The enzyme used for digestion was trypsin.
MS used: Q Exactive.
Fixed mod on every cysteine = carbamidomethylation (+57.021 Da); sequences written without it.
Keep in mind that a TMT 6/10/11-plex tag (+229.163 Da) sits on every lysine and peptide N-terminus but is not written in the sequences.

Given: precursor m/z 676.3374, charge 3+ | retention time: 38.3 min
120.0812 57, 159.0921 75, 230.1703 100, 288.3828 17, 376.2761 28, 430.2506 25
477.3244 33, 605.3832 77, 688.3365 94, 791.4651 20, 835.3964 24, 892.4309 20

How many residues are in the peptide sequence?
Length: 14 residues.

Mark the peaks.
376.28: y(1)
477.32: y(2)
605.38: y(4)
791.47: y(5)
430.25: b(2)
688.34: b(4)
892.43: b(6)
120.08: F immonium
159.09: W immonium
230.17: intact tag

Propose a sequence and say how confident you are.
  EAEEFGNETWGATK (prob. 99%)

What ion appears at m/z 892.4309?
m/z 892.4309 represents b(6), namely the first 6 residues (EAEEFG), charge 1+.